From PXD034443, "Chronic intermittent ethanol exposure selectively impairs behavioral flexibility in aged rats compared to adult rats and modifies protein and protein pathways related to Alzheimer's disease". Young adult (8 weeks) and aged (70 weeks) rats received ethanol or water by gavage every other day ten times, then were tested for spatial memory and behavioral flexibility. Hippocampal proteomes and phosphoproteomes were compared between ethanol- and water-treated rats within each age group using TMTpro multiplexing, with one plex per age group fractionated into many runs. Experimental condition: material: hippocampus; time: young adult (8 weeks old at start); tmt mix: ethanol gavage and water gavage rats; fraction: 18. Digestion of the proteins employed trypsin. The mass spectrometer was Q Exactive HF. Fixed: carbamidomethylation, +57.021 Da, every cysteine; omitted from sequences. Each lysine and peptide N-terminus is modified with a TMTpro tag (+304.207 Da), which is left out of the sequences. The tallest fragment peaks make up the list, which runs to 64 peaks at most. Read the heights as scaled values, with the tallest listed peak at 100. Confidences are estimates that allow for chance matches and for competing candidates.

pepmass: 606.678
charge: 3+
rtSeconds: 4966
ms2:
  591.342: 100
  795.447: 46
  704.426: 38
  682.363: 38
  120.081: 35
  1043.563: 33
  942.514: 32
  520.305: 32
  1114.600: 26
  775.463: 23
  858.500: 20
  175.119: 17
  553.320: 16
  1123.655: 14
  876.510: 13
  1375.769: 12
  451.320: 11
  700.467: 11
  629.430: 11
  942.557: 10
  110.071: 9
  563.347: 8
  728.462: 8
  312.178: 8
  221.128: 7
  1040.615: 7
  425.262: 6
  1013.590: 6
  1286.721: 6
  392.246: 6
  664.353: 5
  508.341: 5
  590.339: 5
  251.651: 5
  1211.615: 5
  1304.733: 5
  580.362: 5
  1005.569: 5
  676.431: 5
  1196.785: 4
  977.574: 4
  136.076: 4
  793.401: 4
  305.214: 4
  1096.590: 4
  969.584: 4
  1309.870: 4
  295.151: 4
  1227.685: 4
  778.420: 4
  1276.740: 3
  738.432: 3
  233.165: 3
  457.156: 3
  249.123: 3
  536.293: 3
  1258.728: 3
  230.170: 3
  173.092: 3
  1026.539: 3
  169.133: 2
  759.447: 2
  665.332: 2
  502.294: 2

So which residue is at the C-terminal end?
Arginine (R)

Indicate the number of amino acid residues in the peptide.
Peptide length = 13 residues.

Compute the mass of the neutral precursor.
Neutral mass: 1817.012 Da; formula: (m/z − 1.00728) × 3.

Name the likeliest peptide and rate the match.
SQALATFLEQLHR
Certainty: 0.99
Competing matches: none

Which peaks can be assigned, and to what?
- imm(H), 110.071
- imm(F), 120.081
- int(AT), 173.092
- y1, 175.119
- int(TF-CO), 221.128
- int(TF), 249.123
- y2-NH3, 295.151
- cleaved tag, 305.214
- y2, 312.178
- b1, 392.246
- y3, 425.262
- b2-H2O, 502.294
- b2, 520.305
- y4-NH3, 536.293
- y4, 553.320
- a3, 563.347
- b3, 591.342
- y5-H2O, 664.353
- y5-NH3, 665.332
- a4, 676.431
- y5, 682.363
- b4, 704.426
- b5, 775.463
- y6-NH3, 778.420
- y6, 795.447
- b6-H2O, 858.500
- b6, 876.510
- y7, 942.514
- b7-H2O, 1005.569
- y8-NH3, 1026.539
- y8, 1043.563
- y9-H2O, 1096.590
- y9, 1114.600
- y10, 1227.685